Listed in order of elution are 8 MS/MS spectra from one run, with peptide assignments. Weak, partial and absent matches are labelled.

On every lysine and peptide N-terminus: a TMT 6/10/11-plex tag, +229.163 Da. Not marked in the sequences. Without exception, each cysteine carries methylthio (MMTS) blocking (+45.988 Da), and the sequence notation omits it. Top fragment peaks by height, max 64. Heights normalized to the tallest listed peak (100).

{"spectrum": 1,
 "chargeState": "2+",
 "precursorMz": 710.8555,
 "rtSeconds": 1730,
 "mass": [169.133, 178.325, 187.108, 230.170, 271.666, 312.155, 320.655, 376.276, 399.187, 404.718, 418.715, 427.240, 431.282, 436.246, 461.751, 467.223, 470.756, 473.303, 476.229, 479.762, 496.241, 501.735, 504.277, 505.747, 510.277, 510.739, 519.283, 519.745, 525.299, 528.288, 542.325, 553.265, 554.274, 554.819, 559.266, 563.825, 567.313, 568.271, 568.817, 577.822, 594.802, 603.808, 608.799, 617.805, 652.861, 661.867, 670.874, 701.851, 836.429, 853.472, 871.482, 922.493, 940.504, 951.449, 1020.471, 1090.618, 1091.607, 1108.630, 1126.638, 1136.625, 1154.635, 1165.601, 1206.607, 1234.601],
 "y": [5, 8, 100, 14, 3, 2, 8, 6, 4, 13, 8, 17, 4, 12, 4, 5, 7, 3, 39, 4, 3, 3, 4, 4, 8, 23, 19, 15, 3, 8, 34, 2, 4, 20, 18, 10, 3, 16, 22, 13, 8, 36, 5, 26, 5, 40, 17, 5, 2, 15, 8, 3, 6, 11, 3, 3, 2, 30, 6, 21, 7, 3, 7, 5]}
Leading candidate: SRS(ph)PVDSPVPA (prob. 90%); or S(ph)RSPVDSPVPA (prob. 10%)
The peaks do not settle the modification site.
Modifications: phosphorylation on S3
Monoisotopic mass: 1419.6962 Da
Intensity explained: 64%
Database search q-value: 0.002
Order not shown by the fragments: S1-R2, S3-V5, P10-A11
Fragment ions for the first candidate: 187.108 = y2 +PA, 473.303 = b2 +SR, 836.429 = b5 +S(ph)PV, 418.715 = b5(2+), 951.449 = b6 +D, 476.229 = b6(2+), 519.745 = b7(2+) +S, 568.271 = b8(2+) +P, 1234.601 = b9 +V, 617.805 = b9(2+), 542.325 = b3-H3PO4, 853.472 = b6-H3PO4, 427.240 = b6-H3PO4(2+), 467.223 = b6-H2O(2+), 940.504 = b7-H3PO4, 1020.471 = b7-H2O, 470.756 = b7-H3PO4(2+), 510.739 = b7-H2O(2+), 519.283 = b8-H3PO4(2+), 559.266 = b8-H2O(2+), 1136.625 = b9-H3PO4, 568.817 = b9-H3PO4(2+), 608.799 = b9-H2O(2+), 1206.607 = a9, 661.867 = prec-H3PO4(2+), 701.851 = prec-H2O(2+), 312.155 = internal-PVD, 399.187 = internal-PVDS, 496.241 = internal-PVDSP, 230.170 = cleaved tag

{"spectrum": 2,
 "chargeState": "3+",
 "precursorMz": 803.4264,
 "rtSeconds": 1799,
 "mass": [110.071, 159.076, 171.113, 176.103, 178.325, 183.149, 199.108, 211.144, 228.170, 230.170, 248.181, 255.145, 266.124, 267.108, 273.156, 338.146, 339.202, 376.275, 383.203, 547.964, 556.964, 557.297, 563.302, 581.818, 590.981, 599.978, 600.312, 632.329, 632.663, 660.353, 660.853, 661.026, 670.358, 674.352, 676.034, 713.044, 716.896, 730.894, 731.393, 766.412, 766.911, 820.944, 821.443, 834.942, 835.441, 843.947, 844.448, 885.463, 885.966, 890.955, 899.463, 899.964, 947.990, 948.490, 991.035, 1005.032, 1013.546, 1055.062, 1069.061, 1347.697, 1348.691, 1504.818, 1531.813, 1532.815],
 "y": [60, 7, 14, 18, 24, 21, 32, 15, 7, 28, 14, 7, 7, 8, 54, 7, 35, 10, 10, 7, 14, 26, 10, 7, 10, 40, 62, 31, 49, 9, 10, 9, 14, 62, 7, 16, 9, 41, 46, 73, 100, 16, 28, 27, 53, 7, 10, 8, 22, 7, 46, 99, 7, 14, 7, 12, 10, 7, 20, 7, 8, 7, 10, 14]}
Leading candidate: QGHREPVQGEIAHQPLQPTG (prob. 50%)
Fragment ions: 948.490 = y9, 1347.697 = b10, 674.352 = b10(2+), 730.894 = b11(2+) +I, 1531.813 = b12 +A, 766.412 = b12(2+), 834.942 = b13(2+) +H, 159.076 = y2-H2O, 339.202 = internal-QPL, 383.203 = internal-REP, 110.071 = imm H, 230.170 = cleaved tag, 731.393 = b11(2+) M+1, 766.911 = b12(2+) M+1, 835.441 = b13(2+) M+1, 1348.691 = b10 M+1, 1532.815 = b12 M+1

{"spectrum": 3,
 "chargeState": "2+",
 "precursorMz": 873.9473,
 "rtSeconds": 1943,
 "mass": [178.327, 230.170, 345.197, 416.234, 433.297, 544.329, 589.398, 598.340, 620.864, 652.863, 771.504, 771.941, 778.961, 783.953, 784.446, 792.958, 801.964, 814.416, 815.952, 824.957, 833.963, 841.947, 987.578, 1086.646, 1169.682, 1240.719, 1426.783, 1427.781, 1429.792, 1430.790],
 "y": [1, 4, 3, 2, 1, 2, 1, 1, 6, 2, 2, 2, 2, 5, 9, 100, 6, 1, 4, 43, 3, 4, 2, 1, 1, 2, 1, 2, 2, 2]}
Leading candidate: DAM(ox)VSQ(deam)LS(ph)RGK (prob. 70%)
Fragment ions: 433.297 = y2 +GK, 589.398 = y3 +R, 345.197 = b1 +D, 416.234 = b2 +A, 771.504 = y5-H3PO4, 987.578 = y7-H3PO4, 1086.646 = y8-H3PO4, 652.863 = y10-H3PO4(2+), 598.340 = b4-CH4SO, 814.416 = b6-CH4SO, 824.957 = prec-H3PO4(2+), 841.947 = prec-CH4SO(2+), 230.170 = cleaved tag

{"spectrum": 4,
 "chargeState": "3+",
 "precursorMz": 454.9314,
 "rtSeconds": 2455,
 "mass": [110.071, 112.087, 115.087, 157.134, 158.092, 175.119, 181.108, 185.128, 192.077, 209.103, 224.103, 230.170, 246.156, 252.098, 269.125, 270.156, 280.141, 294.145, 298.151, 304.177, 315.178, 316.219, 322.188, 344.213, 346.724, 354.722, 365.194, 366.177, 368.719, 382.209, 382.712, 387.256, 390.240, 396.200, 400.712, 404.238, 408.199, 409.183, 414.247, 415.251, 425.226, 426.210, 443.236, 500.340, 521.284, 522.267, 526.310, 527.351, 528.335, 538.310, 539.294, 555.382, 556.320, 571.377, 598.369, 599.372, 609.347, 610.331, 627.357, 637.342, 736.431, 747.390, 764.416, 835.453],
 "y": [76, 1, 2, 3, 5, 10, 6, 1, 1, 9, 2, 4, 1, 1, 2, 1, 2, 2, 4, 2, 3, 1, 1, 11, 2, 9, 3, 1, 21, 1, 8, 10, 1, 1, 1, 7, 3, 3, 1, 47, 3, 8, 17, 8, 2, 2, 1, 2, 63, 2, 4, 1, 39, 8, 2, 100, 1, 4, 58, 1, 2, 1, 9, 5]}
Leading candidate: NALAHALQS(-h2o)AR (prob. 90%)
Modifications: dehydration on S9
Monoisotopic mass: 1361.7731 Da
Intensity explained: 92%
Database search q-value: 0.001
Order not shown by the fragments: none
Fragment ions: 175.119 = y1 +R, 246.156 = y2 +A, 315.178 = y3 +S(-h2o), 158.092 = y3(2+), 443.236 = y4 +Q, 556.320 = y5 +L, 627.357 = y6 +A, 764.416 = y7 +H, 382.712 = y7(2+), 835.453 = y8 +A, 344.213 = b1 +N, 415.251 = b2 +A, 528.335 = b3 +L, 599.372 = b4 +A, 736.431 = b5 +H, 368.719 = b5(2+), 404.238 = b6(2+) +A, 298.151 = y3-NH3, 425.226 = y4-H2O, 426.210 = y4-NH3, 538.310 = y5-H2O, 539.294 = y5-NH3, 609.347 = y6-H2O, 610.331 = y6-NH3, 747.390 = y7-NH3, 316.219 = a1, 387.256 = a2, 500.340 = a3, 571.377 = a4, 157.134 = internal-AL-CO, 181.108 = internal-AH-CO, 185.128 = internal-AL, 209.103 = internal-AH, 269.125 = internal-QS(-h2o)A, 280.141 = internal-AHA, 322.188 = internal-LAH, 382.209 = internal-ALQS(-h2o), 110.071 = imm H, 112.087 = imm R-NH3, 230.170 = cleaved tag

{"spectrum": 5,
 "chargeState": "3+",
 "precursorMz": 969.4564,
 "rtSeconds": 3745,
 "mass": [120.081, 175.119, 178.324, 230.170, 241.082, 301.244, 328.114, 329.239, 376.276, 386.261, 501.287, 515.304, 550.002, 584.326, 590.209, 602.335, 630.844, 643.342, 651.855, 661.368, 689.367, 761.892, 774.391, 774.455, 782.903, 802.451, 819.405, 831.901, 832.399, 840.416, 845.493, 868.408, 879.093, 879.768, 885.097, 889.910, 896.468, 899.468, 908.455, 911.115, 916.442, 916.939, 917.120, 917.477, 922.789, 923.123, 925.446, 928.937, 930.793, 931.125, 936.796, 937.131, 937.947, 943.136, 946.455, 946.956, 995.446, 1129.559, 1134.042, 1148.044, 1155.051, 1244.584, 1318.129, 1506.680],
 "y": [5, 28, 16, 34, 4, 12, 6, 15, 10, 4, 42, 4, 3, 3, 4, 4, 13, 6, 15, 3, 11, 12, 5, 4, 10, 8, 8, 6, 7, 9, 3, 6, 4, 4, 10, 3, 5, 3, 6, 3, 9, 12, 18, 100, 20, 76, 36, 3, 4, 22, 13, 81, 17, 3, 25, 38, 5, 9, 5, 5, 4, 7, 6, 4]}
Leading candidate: VGDTSLDPN(deam)DFDFTVT(ph)GRGSPSRR (prob. 90%)
Modifications: deamidation on N9 and phosphorylation on T16
Monoisotopic mass: 2905.3446 Da
Intensity explained: 48%
Order not shown by the fragments: P8-N9, F11-D12, F13-S20, P21-R23
Fragment ions: 175.119 = y1 +R, 515.304 = y4 +PSR, 995.446 = y17(2+), 329.239 = b1 +V, 386.261 = b2 +G, 501.287 = b3 +D, 602.335 = b4 +T, 689.367 = b5 +S, 802.451 = b6 +L, 917.477 = b7 +D, 1129.559 = b9 +PN(deam), 1244.584 = b10 +D, 1506.680 = b12 +FD, 651.855 = y12-H3PO4(2+), 782.903 = y14-H3PO4(2+), 840.416 = y15-H3PO4(2+), 946.455 = y17-H3PO4(2+), 584.326 = b4-H2O, 899.468 = b7-H2O, 301.244 = a1, 661.368 = a5, 774.455 = a6, 936.796 = prec-H3PO4(3+), 328.114 = internal-DPN(deam), 590.209 = internal-PN(deam)DFD, 120.081 = imm F, 230.170 = cleaved tag, 946.956 = y17-H3PO4(2+) M+1

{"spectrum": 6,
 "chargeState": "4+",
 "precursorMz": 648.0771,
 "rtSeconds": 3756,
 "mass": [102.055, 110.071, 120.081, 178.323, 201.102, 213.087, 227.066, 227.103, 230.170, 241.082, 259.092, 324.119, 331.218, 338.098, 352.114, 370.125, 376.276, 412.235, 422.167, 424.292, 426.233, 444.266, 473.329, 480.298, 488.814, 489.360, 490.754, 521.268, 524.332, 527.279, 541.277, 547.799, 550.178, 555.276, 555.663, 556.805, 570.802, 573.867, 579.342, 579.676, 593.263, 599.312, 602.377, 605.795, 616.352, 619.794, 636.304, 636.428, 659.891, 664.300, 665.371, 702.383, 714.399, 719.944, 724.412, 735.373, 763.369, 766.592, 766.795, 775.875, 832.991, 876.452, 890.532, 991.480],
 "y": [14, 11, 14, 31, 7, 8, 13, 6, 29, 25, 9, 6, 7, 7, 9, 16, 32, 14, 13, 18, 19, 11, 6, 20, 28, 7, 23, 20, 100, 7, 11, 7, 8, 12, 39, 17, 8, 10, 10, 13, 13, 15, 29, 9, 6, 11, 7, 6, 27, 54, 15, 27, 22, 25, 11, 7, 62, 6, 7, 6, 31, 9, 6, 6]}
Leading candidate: VDCAVLDCEDGVAENKK at M+2 (prob. 99%)
Modifications: only the fixed ones
Monoisotopic mass: 2586.2770 Da
Intensity explained: 45%
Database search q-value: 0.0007
Order not shown by the fragments: V1-D2, N15-K16
Fragment ions: 376.276 = y1 +K, 424.292 = y3(2+) +NK, 488.814 = y4(2+) +E, 524.332 = y5(2+) +A, 573.867 = y6(2+) +V, 602.377 = y7(2+) +G, 659.891 = y8(2+) +D, 724.412 = y9(2+) +E, 444.266 = b2 +VD, 593.263 = b3 +C, 664.300 = b4 +A, 763.369 = b5 +V, 876.452 = b6 +L, 991.480 = b7 +D, 480.298 = y4-NH3(2+), 636.304 = a4, 735.373 = a5, 102.055 = imm E, 230.170 = cleaved tag

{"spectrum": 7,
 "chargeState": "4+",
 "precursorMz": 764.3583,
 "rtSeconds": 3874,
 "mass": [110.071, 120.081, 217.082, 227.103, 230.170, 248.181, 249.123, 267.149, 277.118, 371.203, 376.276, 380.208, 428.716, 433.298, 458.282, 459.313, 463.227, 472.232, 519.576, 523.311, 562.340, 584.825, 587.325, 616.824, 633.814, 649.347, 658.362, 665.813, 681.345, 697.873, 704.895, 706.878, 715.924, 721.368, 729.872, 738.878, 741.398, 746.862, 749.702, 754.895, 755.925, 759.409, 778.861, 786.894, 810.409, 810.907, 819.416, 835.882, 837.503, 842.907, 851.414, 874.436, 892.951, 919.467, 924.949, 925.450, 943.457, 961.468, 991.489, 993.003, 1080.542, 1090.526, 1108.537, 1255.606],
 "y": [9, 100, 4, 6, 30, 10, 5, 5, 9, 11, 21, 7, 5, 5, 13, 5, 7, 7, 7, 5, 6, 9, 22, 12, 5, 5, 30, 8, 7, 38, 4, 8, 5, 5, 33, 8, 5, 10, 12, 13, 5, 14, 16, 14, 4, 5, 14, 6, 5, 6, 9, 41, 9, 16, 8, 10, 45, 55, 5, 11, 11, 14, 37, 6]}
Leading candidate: LDEATDSFFQNPEAFHRES(ph)M(ox)K at M+1 (prob. 65%); or LDEATDSFFQ(deam)NPEAFHRES(ph)M(ox)K (prob. 30%)
The extra dalton could be deamidation or an isotope peak.
Fragment ions for the first candidate: 376.276 = y1 +K, 523.311 = y2 +M(ox), 665.813 = y8(2+), 778.861 = y10(2+) +PE, 519.576 = y10(3+), 835.882 = y11(2+) +N, 458.282 = b2 +LD, 587.325 = b3 +E, 658.362 = b4 +A, 759.409 = b5 +T, 874.436 = b6 +D, 961.468 = b7 +S, 1108.537 = b8 +F, 1255.606 = b9 +F, 459.313 = y2-CH4SO, 616.824 = y8-H3PO4(2+), 633.814 = y8-CH4SO(2+), 681.345 = y9-H3PO4(2+), 729.872 = y10-H3PO4(2+), 746.862 = y10-CH4SO(2+), 786.894 = y11-H3PO4(2+), 741.398 = b5-H2O, 943.457 = b7-H2O, 1090.526 = b8-H2O, 1080.542 = a8, 217.082 = internal-TD, 227.103 = internal-PE, 110.071 = imm H, 120.081 = imm F, 230.170 = cleaved tag

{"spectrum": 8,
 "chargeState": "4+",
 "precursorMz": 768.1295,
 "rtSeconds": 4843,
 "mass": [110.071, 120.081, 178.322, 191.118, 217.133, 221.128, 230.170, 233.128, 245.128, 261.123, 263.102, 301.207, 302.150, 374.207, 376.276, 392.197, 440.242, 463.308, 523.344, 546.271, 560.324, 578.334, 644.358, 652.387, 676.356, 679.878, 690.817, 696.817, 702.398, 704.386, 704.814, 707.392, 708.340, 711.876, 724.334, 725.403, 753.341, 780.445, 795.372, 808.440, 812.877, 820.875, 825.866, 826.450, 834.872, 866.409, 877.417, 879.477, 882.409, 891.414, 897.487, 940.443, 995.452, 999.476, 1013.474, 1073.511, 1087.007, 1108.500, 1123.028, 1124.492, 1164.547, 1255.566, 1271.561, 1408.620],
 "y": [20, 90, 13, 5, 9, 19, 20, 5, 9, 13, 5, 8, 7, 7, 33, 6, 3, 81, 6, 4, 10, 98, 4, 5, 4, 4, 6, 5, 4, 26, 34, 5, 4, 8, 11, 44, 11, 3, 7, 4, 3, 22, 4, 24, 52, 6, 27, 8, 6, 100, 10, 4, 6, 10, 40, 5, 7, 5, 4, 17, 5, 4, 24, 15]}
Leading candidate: not identified

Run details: Sample: Mus musculus. Conditions of this sample: strain: C57BL/6J; material: quadriceps muscle; extract: TiO2 phosphopeptide enrichment (acetyl-lysine flow-through); sex: male; mixed groups: young, aged, aged + Corylin, pooled reference. Digestion of the proteins employed trypsin. Recorded on Orbitrap Fusion Lumos.